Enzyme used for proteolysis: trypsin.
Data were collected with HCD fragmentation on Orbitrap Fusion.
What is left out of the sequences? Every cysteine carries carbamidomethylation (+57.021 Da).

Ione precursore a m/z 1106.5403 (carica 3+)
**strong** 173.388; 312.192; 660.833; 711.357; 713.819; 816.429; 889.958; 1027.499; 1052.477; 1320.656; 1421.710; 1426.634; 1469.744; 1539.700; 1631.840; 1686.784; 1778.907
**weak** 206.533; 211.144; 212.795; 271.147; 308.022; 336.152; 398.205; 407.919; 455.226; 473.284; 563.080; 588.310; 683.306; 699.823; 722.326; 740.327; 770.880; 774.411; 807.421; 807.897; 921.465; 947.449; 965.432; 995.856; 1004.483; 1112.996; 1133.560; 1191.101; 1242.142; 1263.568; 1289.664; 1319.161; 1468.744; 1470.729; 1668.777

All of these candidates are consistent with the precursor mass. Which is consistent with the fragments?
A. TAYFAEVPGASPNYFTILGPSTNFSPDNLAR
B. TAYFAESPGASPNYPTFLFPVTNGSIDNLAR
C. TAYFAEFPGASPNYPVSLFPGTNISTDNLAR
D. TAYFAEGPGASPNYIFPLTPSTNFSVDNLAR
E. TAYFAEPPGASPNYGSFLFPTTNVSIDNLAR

It is D, TAYFAEGPGASPNYIFPLTPSTNFSVDNLAR. Matching the b and y ions to the spectrum gives 4 for A, 4 for B, 4 for C, 21 for D and 4 for E.

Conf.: secure, 99%
Fragment assignments:
mz,ion
211.14,int. PL
312.19,int. PLT
336.15,b3
473.28,y4
588.31,y5
660.83,y12++
683.31,b6
711.36,y13++
740.33,b7
774.41,y7
807.42,y15-H2O++
816.43,y15++
889.96,y16++
965.43,b10
1052.48,b11
1263.57,b13
1289.66,y24++
1320.66,y12
1421.71,y13
1426.63,b14
1539.70,b15
1631.84,y15
1668.78,b16-H2O
1686.78,b16
1778.91,y16